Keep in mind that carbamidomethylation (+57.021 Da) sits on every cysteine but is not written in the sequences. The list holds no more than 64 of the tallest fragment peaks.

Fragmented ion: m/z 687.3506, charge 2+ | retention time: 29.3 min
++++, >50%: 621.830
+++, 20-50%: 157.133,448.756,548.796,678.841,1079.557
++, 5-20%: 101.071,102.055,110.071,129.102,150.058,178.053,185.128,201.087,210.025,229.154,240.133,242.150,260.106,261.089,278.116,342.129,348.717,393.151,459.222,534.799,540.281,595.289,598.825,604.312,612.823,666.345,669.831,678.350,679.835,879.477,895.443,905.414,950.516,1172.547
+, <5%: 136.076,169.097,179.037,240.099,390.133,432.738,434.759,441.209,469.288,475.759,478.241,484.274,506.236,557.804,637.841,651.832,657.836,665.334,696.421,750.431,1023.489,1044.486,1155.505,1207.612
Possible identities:
1) AIGARARAEAEQM (confidence 0.99)
PTMs: none; Calculated mass: 1372.6881 Da; Intensity explained: 56%; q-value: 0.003; Species: Homo sapiens; Observed mass: 1372.687 Da; Termini: one end was not made by the enzyme
Explained peaks: y1 (150.058); y2 (278.116); y8 (905.414); y11^2 (595.289); y12^2 (651.832); b2 (185.128); b3 (242.150); b5 (469.288); b7 (696.421); b7^2 (348.717); b9^2 (448.756); b10^2 (484.274); b11^2 (548.796); b12^2 (612.823); y2-18 (260.106); y2-17 (261.089); y3-17 (390.133); y9-17 (1044.486); y11-17 (1172.547); b8-17 (750.431); b9-17 (879.477); b10-17 (950.516); b10-17^2 (475.759); b11-17 (1079.557); b11-17^2 (540.281); b12-17 (1207.612); b12-17^2 (604.312); a2 (157.133); precursor-18^2 (678.350); precursor-17^2 (678.841); internal AE (201.087); immonium Q (101.071); immonium E (102.055)

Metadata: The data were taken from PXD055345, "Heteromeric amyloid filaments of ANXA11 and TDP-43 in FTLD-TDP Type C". The sample was obtained from Homo sapiens. Experimental condition: material: prefrontal cortex, sarkosyl-insoluble filament extract; clinical group: FTLD-TDP type C; extract: sarkosyl-insoluble, chymotrypsin digest; fraction: 1. The peptides come from proteins digested with chymotrypsin. For these measurements the instrument was Q Exactive Plus and fragmentation was done by HCD.